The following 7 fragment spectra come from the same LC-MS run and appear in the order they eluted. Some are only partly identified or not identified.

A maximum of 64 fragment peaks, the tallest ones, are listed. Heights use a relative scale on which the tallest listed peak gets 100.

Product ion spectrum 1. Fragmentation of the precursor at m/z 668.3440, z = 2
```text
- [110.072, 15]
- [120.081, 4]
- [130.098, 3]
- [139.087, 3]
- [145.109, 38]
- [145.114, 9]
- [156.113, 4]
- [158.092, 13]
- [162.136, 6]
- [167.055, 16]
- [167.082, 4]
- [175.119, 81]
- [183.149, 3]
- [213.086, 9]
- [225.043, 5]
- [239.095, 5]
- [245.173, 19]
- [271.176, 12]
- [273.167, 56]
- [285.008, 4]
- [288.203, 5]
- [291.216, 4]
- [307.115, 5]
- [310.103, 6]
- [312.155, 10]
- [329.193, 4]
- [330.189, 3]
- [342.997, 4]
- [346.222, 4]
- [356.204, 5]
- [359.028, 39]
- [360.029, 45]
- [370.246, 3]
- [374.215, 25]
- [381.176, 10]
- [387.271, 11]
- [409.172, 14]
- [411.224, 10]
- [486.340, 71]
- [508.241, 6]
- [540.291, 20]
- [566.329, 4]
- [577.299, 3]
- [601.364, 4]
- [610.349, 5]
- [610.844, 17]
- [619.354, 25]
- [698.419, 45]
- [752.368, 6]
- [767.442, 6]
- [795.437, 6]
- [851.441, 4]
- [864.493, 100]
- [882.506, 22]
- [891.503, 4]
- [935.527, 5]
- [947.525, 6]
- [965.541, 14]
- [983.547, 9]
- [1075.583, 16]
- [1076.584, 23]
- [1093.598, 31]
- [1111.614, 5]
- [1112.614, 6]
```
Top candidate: (itraq4)-QTPS(ph)PDVVLR (confidence 99%)
Peak annotations: 145.109 whole tag | 158.092 y_1-NH3 | 175.119 y_1 | 213.086 int PD | 245.173 a_1 | 271.176 y_2-NH3 | 273.167 b_1 | 288.203 y_2 | 312.155 int PDV | 346.222 a_2 | 356.204 b_2-H2O | 370.246 y_3-NH3 | 374.215 b_2 | 387.271 y_3 | 411.224 int PDVV | 486.340 y_4 | 540.291 b_4-H3PO4 | 601.364 y_5 | 619.354 precursor-H3PO4 2+ | 698.419 y_6 | 752.368 b_6-H3PO4 | 767.442 y_7-H3PO4 | 851.441 b_7-H3PO4 | 864.493 y_8-H3PO4 | 965.541 y_9-H3PO4

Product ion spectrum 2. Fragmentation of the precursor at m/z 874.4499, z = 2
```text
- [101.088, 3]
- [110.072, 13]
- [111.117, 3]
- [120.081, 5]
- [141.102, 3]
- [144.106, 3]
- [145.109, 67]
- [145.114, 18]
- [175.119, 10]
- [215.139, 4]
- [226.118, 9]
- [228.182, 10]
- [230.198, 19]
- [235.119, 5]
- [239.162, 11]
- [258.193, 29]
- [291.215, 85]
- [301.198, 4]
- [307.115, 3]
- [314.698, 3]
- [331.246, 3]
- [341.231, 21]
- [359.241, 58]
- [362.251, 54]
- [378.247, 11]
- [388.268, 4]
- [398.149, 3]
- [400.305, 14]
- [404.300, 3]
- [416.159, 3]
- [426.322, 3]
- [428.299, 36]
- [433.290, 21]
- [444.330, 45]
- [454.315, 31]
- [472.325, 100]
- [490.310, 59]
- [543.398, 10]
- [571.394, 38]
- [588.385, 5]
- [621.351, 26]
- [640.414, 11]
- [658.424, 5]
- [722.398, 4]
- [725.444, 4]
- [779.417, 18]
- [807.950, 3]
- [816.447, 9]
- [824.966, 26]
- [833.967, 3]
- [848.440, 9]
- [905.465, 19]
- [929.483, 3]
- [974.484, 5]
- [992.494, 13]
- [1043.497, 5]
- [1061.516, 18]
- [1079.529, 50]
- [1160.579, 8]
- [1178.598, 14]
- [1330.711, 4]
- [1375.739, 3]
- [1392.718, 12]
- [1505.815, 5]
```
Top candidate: (itraq4)-ITLVSSGS(ph)GTMGAAK(itraq4) (confidence 85%); or (itraq4)-ITLVSS(ph)GSGTMGAAK(itraq4) (confidence 10%)
The doubt is over which residue is modified.
Peak annotations, taking the likeliest candidate: 145.109 whole tag | 215.139 int TL | 230.198 a_1 | 258.193 b_1 | 291.215 y_1 | 331.246 a_2 | 341.231 b_2-H2O | 359.241 b_2 | 362.251 y_2 | 433.290 y_3 | 444.330 a_3 | 454.315 b_3-H2O | 472.325 b_3 | 490.310 y_4 | 543.398 a_4 | 571.394 b_4 | 621.351 y_5 | 640.414 b_5-H2O | 658.424 b_5 | 722.398 y_6 | 779.417 y_7 | 848.440 y_8-H3PO4 | 905.465 y_9-H3PO4 | 992.494 y_10-H3PO4 | 1079.529 y_11-H3PO4 | 1178.598 y_12-H3PO4 | 1392.718 y_14-H3PO4

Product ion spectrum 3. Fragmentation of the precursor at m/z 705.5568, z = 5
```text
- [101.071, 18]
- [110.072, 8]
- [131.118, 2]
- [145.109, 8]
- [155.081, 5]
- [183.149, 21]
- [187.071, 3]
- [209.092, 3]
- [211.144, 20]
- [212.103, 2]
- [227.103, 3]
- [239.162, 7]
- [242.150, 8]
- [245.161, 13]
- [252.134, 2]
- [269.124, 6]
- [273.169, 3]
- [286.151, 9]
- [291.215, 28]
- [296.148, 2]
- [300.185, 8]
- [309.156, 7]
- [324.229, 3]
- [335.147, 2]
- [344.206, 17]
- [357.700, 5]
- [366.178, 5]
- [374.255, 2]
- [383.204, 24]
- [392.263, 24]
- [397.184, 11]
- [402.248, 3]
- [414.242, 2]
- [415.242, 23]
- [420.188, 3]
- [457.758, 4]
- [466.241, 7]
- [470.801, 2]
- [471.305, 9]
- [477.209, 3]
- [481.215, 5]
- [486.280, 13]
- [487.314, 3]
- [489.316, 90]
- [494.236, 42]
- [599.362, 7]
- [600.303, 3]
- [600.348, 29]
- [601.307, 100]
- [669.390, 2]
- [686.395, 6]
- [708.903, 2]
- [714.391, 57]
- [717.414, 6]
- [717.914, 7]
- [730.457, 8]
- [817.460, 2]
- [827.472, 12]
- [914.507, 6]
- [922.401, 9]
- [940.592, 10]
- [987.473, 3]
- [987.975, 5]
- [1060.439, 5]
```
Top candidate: (itraq4)-GAAAADLLSS(ph)SPESQHGGTQPPGGGQPLLQPTK(itraq4) via the M+1 peak (confidence 90%)
Peak annotations: 101.071 Q immonium | 110.072 H immonium | 145.109 whole tag | 155.081 int PG | 183.149 int PL-CO | 187.071 int AD | 209.092 int PE-H2O | 211.144 int PL | 212.103 int PGG | 227.103 int PE | 242.150 int LQ | 245.161 y_3 2+ | 252.134 int PPG | 269.124 int PGGG | 273.169 b_2 | 291.215 y_1 | 300.185 y_4-H2O 2+ | 309.156 int PPGG | 324.229 int PLL | 344.206 b_3 | 366.178 int PPGGG | 374.255 y_2-H2O | 392.263 y_2 | 397.184 int PGGGQ | 415.242 b_4 | 470.801 y_7 2+ | 471.305 y_3-H2O | 486.280 b_5 | 489.316 y_3 | 494.236 int PPGGGQ | 599.362 y_4-H2O | 600.348 y_4-NH3 | 601.307 b_6 | 686.395 a_7 | 708.903 y_13-NH3 2+ | 714.391 b_7 | 717.414 y_13 2+ | 717.914 y_13 2+ iso1 | 730.457 y_5 | 827.472 b_8 | 914.507 b_9 | 922.401 b_18-NH3 2+ | 940.592 y_7

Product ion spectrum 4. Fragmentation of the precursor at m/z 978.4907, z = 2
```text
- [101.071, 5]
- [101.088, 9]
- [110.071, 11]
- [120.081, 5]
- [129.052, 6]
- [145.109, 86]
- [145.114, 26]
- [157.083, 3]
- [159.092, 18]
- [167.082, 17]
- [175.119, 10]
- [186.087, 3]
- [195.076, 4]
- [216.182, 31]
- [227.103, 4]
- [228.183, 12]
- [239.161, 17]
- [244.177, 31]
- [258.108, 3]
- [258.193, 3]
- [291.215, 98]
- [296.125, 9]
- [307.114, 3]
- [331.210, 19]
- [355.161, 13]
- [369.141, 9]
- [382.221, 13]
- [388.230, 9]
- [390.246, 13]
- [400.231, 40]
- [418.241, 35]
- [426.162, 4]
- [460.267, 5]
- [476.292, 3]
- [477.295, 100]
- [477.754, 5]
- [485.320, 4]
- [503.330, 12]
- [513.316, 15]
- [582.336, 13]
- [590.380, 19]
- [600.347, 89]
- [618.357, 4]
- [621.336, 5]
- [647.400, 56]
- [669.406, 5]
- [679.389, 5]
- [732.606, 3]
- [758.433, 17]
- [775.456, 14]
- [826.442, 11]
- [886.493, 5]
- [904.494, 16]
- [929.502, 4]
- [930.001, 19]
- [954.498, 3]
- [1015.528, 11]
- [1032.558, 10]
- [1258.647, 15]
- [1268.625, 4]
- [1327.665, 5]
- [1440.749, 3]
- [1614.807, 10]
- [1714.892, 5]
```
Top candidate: (itraq4)-VSSLS(ph)PEQEQGLWK(itraq4) (confidence 99%)
Peak annotations: 101.071 Q immonium | 145.109 whole tag | 159.092 W immonium | 186.087 int QG | 216.182 a_1 | 227.103 int PE | 244.177 b_1 | 258.108 int EQ | 291.215 y_1 | 331.210 b_2 | 355.161 int PEQ | 390.246 a_3 | 400.231 b_3-H2O | 418.241 b_3 | 460.267 y_2-NH3 | 477.295 y_2 | 513.316 b_4-H2O | 590.380 y_3 | 600.347 b_5-H3PO4 | 647.400 y_4 | 758.433 y_5-NH3 | 775.456 y_5 | 826.442 b_7-H3PO4 | 886.493 y_6-H2O | 904.494 y_6 | 929.502 precursor-H3PO4 2+ | 954.498 b_8-H3PO4 | 1015.528 y_7-NH3 | 1032.558 y_7 | 1258.647 y_9 | 1268.625 b_11-H3PO4 | 1327.665 y_10-H3PO4 | 1440.749 y_11-H3PO4 | 1614.807 y_13-H3PO4

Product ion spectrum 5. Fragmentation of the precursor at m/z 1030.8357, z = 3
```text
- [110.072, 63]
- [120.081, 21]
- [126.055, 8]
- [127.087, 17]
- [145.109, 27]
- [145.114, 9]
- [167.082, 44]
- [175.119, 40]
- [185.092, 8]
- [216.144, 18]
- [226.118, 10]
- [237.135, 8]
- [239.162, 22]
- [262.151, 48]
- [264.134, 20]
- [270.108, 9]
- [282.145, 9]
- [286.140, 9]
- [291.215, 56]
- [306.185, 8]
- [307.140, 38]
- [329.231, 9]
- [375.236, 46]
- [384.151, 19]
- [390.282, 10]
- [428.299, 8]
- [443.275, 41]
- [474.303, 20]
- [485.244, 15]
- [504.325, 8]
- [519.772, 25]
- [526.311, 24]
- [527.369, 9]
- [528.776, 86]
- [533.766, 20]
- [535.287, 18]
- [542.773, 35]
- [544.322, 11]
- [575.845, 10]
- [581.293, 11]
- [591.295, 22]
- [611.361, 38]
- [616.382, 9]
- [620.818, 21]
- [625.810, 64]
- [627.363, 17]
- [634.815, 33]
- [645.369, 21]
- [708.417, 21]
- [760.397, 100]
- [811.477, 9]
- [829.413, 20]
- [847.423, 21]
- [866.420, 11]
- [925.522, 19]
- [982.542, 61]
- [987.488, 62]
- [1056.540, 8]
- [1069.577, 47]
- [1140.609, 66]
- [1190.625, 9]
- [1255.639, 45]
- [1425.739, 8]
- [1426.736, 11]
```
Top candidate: (itraq4)-ALNTTDSAS(ph)PPSLADGIDASGGGSIHVISR (confidence 98%)
Peak annotations: 110.072 H immonium | 145.109 whole tag | 167.082 int PS-H2O | 175.119 y_1 | 185.092 int PS | 216.144 b_1 | 237.135 int HV | 262.151 y_2 | 264.134 int PPS-H2O | 282.145 int PPS | 286.140 int DGI | 306.185 y_5 2+ | 329.231 b_2 | 375.236 y_3 | 443.275 b_3 | 474.303 y_4 | 526.311 b_4-H2O | 535.287 y_11 2+ | 544.322 b_4 | 581.293 int PPSLAD | 611.361 y_5 | 627.363 b_5-H2O | 645.369 b_5 | 760.397 b_6 | 811.477 y_7 | 829.413 b_7-H2O | 847.423 b_7 | 925.522 y_9 | 982.542 y_10 | 987.488 b_9-H3PO4 | 1069.577 y_11 | 1140.609 y_12 | 1255.639 y_13 | 1425.739 y_15 | 1426.736 y_15 iso1

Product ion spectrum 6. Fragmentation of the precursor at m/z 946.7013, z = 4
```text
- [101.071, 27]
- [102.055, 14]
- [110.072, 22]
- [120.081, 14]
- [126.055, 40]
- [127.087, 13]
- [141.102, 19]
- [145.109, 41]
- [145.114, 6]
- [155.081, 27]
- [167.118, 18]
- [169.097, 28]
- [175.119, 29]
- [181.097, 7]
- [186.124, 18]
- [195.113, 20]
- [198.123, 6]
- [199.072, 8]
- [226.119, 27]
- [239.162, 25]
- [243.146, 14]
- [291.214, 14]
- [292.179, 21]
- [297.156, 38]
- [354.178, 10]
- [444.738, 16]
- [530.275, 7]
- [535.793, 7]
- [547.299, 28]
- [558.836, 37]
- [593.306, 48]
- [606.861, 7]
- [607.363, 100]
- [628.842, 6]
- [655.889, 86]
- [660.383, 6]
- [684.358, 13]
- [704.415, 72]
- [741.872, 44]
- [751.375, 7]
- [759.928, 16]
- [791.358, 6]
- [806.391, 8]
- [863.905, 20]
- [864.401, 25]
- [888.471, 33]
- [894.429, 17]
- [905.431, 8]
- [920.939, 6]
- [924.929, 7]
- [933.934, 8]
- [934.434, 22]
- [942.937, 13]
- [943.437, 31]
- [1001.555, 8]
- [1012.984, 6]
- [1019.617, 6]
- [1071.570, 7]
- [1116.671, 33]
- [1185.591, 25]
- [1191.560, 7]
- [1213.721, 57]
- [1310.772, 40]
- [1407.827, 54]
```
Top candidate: (itraq4)-FPVREDLS(ph)DVTDEDT(ph)GPAQPPPPSK(itraq4)LPGAFR (confidence 55%); or (itraq4)-FPVREDLS(ph)DVT(ph)DEDTGPAQPPPPSK(itraq4)LPGAFR (confidence 35%)
The doubt is over which residue is modified.
Peak annotations, taking the likeliest candidate: 101.071 Q immonium | 102.055 E immonium | 120.081 F immonium | 127.087 int GP-CO | 141.102 int PA-CO | 145.109 whole tag | 155.081 int GP | 167.118 int PP-CO | 169.097 int PA | 175.119 y_1 | 195.113 int PP | 198.123 int QP-CO | 226.119 int QP | 292.179 b_1 | 297.156 int PAQ | 354.178 int GPAQ | 444.738 b_6 2+ | 530.275 y_5-NH3 | 535.793 b_8-H3PO4 2+ | 547.299 y_5 | 558.836 y_9 2+ | 593.306 b_9-H3PO4 2+ | 607.363 y_10 2+ | 655.889 y_11 2+ | 660.383 y_6 | 704.415 y_12 2+ | 759.928 y_13-NH3 2+ | 791.358 b_12-NH3 2+ | 888.471 b_6 | 1001.555 b_7 | 1019.617 y_8 | 1116.671 y_9 | 1185.591 b_9-H3PO4 | 1213.721 y_10 | 1310.772 y_11 | 1407.827 y_12

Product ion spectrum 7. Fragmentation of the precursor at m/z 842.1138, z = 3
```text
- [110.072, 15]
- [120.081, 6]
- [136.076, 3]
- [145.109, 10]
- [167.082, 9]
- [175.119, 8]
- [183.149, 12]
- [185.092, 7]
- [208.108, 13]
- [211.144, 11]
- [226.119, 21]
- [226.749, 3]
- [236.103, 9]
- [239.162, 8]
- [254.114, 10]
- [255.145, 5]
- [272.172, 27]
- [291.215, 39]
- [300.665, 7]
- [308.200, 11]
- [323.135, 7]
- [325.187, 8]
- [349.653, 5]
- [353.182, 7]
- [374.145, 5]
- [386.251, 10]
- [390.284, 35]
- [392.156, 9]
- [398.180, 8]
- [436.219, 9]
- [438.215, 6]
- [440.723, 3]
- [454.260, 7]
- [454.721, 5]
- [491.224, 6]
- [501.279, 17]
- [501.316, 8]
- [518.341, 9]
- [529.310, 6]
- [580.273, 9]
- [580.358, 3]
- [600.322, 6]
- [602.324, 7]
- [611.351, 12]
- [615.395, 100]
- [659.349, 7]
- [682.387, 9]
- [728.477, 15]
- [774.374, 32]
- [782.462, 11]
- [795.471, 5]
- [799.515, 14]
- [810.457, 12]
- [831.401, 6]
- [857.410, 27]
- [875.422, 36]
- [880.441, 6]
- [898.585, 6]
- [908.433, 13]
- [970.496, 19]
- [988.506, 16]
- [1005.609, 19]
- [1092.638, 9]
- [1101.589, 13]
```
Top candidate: (itraq4)-IQDTGDTILSS(ph)PSSVALPQVK(itraq4) (confidence 65%); or (itraq4)-IQDTGDTILSSPSS(ph)VALPQVK(itraq4) (confidence 10%); or (itraq4)-IQDTGDTILSSPS(ph)SVALPQVK(itraq4) (confidence 10%); or (itraq4)-IQDTGDTILS(ph)SPSSVALPQVK(itraq4) (confidence 10%)
The doubt is over which residue is modified.
Peak annotations, taking the likeliest candidate: 145.109 whole tag | 167.082 int PS-H2O | 183.149 int LP-CO | 185.092 int PS | 211.144 int LP | 226.119 int PQ | 291.215 y_1 | 308.200 y_4 2+ | 325.187 int PQV | 386.251 b_2 | 390.284 y_2 | 501.279 b_3 | 501.316 y_3-NH3 | 518.341 y_3 | 602.324 b_4 | 615.395 y_4 | 659.349 b_5 | 728.477 y_5 | 774.374 b_6 | 799.515 y_6 | 857.410 b_7-H2O | 875.422 b_7 | 898.585 y_7 | 970.496 b_8-H2O | 988.506 b_8 | 1101.589 b_9

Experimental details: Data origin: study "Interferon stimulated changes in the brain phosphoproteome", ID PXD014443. The sample under study is from Mus musculus. The sample: material: primary astrocytes; extract: singly phosphorylated peptides; fraction: 2. For digestion, trypsin was used. Measured on Q Exactive.